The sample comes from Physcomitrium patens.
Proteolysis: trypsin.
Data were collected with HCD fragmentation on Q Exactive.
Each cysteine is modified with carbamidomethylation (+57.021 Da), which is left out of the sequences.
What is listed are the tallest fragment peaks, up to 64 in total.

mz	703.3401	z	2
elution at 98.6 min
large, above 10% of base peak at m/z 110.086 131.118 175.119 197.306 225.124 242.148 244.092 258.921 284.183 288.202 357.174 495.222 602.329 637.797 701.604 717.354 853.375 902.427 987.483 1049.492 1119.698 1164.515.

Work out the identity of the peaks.
y1+ (175.119), y2+ (288.202), y6+ (602.329), y7+ (717.354), y9+ (902.427), y10+ (1049.492), y11+ (1164.515), b2+ (242.148), b3+ (357.174), y12-H2O++ (637.797), b2-NH3+ (225.124), QD internal (244.092)

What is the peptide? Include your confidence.
IQDFGQDGGEALR [99%]

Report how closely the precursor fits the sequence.
The theoretical value, m/z 703.3390, yields a relative error of +1.6 ppm.

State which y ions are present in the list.
y1, y2, y6, y7, y9, y10 and y11.

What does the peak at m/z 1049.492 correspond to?
m/z 1049.492 is y10+: the last 10 residues (FGQDGGEALR), charge 1+.